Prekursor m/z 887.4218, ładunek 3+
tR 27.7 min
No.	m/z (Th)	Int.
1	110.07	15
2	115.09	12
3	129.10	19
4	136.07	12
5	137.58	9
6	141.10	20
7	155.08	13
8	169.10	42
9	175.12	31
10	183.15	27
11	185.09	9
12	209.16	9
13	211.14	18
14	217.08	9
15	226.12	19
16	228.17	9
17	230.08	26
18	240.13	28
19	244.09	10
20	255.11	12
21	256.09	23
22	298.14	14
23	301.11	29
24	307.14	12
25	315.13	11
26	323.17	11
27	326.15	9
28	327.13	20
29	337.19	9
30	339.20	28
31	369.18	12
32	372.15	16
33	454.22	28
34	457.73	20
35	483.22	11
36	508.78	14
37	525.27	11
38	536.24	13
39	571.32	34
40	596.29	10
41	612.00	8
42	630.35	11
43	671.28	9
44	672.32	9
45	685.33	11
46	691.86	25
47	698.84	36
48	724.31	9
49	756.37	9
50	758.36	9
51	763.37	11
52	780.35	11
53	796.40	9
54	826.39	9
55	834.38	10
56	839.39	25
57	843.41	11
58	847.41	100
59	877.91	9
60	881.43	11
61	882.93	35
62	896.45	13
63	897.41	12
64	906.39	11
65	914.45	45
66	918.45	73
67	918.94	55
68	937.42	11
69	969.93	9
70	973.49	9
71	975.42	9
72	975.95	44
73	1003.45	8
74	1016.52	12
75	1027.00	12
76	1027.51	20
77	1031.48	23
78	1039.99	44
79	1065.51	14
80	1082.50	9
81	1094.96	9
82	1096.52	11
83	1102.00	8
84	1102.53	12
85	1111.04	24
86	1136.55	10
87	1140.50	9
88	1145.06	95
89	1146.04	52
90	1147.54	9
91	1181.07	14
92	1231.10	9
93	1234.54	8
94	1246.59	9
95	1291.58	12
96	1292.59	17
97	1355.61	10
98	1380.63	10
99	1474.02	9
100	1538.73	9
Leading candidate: GGDAAPLQDAAPAEPAAQDAPC[+57.0215]PASRR
Conf.: 0.99
Alternative assignments: none
Modified residues: carbamidomethylation on C22; Formula: C109H174N36O40S; Matched intensity: 45%; Backbone bonds with an ion: 13 of 26; Stretches of unproven order: G1-D3, P12-A13, P15-D19, A20-R26
Ion assignments: {"847.41": "y16++", "1145.06": "y22++", "918.45": "y18++", "914.45": "y8", "1039.99": "y20++", "975.95": "y19++", "698.84": "y13++", "882.93": "y17++", "175.12": "y1", "301.11": "b4", "240.13": "internal-AAP", "339.20": "internal-PLQ", "230.08": "b3", "1031.48": "y20-NH3++", "457.73": "y8++", "372.15": "b5", "298.14": "internal-PAE", "896.45": "y8-H2O", "369.18": "internal-APAE", "525.27": "internal-PLQDA", "881.43": "prec-H2O+++", "483.22": "internal-PAAQD", "315.13": "internal-QDA", "763.37": "y14++", "1096.52": "y21++", "1136.55": "y22-NH3++", "244.09": "internal-GDA", "826.39": "y7-NH3", "1246.59": "b14-H2O", "1140.50": "y10-NH3"}

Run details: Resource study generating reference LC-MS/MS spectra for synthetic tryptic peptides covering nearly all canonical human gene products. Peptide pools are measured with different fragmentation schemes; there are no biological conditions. The sample: run type: standard. Fragmented using HCD. The sample consists of synthetic peptides.